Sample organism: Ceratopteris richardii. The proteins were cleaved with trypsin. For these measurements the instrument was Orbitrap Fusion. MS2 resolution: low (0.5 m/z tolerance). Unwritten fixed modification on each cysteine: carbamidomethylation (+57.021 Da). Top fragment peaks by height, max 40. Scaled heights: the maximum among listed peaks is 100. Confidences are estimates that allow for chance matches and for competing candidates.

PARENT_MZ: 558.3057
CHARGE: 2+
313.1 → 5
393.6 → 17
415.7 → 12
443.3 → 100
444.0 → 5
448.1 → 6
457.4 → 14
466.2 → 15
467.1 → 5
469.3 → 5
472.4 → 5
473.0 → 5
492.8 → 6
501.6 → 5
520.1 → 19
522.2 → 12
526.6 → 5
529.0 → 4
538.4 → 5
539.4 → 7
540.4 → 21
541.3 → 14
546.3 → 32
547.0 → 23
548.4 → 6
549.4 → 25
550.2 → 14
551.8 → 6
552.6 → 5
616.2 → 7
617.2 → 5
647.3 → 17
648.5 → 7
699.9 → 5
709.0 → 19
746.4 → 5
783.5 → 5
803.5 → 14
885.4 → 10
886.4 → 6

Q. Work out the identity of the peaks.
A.
647.3	y(7)
746.4	y(8)
803.5	y(9)
466.2	y(10)²⁺
313.1	b(3)
469.3	b(5)
783.5	b(9)
457.4	y(10)-H2O²⁺
538.4	b(6)-H2O
549.4	precursor-H2O²⁺

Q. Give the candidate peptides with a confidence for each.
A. IAQGVSGAVADK
Est. probability: 99%

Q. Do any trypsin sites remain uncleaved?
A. Zero missed sites.

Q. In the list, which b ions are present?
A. b3, b5 and b9.